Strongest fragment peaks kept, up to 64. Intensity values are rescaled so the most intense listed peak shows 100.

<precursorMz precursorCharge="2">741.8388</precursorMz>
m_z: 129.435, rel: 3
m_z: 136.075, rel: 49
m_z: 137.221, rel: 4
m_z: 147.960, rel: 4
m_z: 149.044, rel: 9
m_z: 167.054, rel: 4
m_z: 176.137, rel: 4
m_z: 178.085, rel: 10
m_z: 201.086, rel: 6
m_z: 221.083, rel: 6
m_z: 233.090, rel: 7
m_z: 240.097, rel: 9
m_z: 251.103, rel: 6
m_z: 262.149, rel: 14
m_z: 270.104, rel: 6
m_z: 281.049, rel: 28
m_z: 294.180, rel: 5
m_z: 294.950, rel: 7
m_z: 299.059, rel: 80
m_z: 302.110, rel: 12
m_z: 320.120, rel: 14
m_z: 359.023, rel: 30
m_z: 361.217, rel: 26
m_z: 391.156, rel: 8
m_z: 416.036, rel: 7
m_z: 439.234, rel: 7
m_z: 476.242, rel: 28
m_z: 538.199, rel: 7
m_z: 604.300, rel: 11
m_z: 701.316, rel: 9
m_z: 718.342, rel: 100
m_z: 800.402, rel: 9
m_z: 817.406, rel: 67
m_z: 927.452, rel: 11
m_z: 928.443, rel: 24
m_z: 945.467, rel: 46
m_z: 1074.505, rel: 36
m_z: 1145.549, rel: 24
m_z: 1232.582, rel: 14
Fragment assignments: 262.149: y2, 361.217: y3, 476.242: y4, 604.300: y5, 718.342: y6, 817.406: y7, 945.467: y8, 1074.505: y9, 1145.549: y10, 1232.582: y11, 251.103: b2, 701.316: y6-NH3, 927.452: y8-H2O, 928.443: y8-NH3, 233.090: b2-H2O, 320.120: b3-H2O, 391.156: b4-H2O, 201.086: int(AE), 136.075: immonium Y
Best candidate: YSSAEQVNQDVSR, probability 0.99
Molecular formula: C60H95N19O25
Mass error: -7.8 ppm
Bond coverage: 10 of 12
Protein match: Protein FAM219B (FAM219B, Q5XKK7)
Protein positions: 139-151
Residues whose order the peaks leave open: Y1-S2, S12-R13

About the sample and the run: The material is from Homo sapiens. Method used for fragmentation: HCD.